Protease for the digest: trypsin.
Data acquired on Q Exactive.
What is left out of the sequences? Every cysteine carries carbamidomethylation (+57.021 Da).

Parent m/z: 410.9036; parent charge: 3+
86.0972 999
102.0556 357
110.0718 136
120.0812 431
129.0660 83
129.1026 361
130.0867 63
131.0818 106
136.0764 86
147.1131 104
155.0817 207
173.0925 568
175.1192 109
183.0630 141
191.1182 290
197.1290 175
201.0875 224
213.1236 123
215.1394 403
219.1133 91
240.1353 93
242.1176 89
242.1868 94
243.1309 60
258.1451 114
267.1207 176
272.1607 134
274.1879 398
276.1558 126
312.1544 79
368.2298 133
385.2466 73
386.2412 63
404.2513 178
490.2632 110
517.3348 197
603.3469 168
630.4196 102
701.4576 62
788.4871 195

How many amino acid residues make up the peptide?
11 residues in total.

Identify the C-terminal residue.
Lysine, i.e. K.

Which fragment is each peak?
y1 +K = 147.1131, y2 +E = 276.1558, y3 +K = 404.2513, y4 +I = 517.3348, y5 +I = 630.4196, y6 +A = 701.4576, y7 +S = 788.4871, b2 +AE = 201.0875, y1-18 = 129.1026, y1-17 = 130.0867, y2-18 = 258.1451, y3-18 = 386.2412, a2 = 173.0925, internal ISA = 272.1607, internal ISAI = 385.2466, immonium L/I = 86.0972, immonium E = 102.0556

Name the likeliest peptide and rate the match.
AEEISAIIKEK
ID confidence: very high, 99%